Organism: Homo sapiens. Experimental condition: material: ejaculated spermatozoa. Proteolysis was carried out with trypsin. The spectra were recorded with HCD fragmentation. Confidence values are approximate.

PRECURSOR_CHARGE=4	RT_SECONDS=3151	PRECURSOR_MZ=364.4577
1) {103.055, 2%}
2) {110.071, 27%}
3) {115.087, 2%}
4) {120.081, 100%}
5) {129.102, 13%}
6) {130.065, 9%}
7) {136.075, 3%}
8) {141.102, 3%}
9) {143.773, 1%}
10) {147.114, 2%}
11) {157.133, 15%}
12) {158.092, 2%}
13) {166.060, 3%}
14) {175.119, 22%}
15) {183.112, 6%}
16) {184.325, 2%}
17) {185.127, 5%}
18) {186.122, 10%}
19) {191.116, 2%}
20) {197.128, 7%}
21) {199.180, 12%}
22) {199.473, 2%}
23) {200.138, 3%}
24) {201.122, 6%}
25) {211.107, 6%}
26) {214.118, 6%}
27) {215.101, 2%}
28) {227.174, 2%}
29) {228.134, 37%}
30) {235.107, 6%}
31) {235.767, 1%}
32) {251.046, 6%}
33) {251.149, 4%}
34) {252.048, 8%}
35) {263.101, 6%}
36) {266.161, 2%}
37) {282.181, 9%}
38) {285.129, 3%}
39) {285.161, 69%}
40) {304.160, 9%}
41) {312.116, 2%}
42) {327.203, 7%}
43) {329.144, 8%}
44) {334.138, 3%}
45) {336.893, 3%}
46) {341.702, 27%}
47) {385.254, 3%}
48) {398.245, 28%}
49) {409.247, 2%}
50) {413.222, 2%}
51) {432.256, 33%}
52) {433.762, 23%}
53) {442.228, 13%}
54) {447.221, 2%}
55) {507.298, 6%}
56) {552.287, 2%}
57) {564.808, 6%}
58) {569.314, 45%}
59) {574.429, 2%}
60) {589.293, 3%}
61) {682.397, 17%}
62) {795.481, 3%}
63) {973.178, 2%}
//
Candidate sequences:
1) LNVDFALIHKER (prob. 99%)
Calculated monoisotopic mass: 1453.8041 Da | Mass error: -1.7 ppm | Measured neutral mass: 1453.802 Da
Peak annotations: y1 at 175.119 | y2 at 304.160 | y3 at 432.256 | y4 at 569.314 | y4^2 at 285.161 | y5 at 682.397 | y5^2 at 341.702 | y6 at 795.481 | y6^2 at 398.245 | y7^2 at 433.762 | y8^2 at 507.298 | y9^2 at 564.808 | b2 at 228.134 | b3 at 327.203 | b4 at 442.228 | b5 at 589.293 | y1-NH3 at 158.092 | y4-NH3 at 552.287 | b2-NH3 at 211.107 | a2 at 200.138 | AL-CO internal at 157.133 | AL internal at 185.127 | NV-CO internal at 186.122 | LI-CO internal at 199.180 | NV internal at 214.118 | VD internal at 215.101 | LI internal at 227.174 | DF-CO internal at 235.107 | IH internal at 251.149 | DF internal at 263.101 | HK internal at 266.161 | NVD internal at 329.144 | DFA internal at 334.138 | DFAL internal at 447.221 | immonium H at 110.071 | immonium F at 120.081